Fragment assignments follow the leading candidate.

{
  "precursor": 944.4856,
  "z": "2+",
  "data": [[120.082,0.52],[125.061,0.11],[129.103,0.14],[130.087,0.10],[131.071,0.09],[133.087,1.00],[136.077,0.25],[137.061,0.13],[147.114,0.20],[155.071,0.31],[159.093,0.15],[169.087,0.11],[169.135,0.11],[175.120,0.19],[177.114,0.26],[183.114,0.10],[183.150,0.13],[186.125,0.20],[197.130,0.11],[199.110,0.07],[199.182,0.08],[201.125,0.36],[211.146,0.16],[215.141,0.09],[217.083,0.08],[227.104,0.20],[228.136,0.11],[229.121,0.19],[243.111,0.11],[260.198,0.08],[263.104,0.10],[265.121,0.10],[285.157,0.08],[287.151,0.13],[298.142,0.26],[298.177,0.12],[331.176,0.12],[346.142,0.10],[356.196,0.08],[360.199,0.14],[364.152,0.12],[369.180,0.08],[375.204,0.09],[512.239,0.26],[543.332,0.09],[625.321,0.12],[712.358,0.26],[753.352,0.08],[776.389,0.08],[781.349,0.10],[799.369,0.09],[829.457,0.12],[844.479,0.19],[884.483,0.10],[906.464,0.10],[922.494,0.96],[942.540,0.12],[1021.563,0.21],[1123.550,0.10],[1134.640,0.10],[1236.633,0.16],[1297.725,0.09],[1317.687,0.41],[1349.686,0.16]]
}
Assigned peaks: 147.11 y1, 260.20 y2, 906.46 y8, 129.10 y1-H2O, 130.09 y1-NH3, 753.35 b8-NH3, 186.13 a2
Putative IDs:
1. NVPEAASTLVSMAELDIK (confidence 45%)
2. TVTMHKDSMGHVGFVIK with an M+1 precursor (confidence 5%)

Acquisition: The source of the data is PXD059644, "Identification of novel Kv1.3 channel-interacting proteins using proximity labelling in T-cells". Sample origin: Homo sapiens. Recorded for this sample: strain: Jurkat clone E6-1; material: cells; medium: RPMI-1640 with 10% FBS. The digesting enzyme was trypsin. Tandem mass spectra were obtained on Q Exactive. Charge deconvolution was applied to those fragments whose charge was readable.